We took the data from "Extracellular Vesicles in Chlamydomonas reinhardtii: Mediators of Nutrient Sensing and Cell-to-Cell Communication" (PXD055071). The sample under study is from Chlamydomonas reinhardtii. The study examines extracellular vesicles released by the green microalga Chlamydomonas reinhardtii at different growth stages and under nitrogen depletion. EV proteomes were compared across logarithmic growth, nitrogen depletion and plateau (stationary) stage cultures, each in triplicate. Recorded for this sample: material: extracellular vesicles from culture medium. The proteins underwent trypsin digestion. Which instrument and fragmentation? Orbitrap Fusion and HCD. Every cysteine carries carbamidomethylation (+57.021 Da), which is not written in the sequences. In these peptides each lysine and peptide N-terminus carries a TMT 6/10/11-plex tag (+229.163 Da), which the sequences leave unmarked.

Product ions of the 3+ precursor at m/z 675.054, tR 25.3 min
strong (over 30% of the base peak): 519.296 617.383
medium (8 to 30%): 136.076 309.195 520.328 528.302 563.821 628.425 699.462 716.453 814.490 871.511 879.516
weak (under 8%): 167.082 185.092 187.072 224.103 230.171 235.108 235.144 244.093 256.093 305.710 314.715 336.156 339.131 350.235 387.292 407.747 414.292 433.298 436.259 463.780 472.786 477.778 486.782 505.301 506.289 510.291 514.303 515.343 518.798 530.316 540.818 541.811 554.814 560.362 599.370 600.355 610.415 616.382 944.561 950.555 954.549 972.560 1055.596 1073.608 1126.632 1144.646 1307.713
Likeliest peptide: not identified
Neutral mass: 2022.140 Da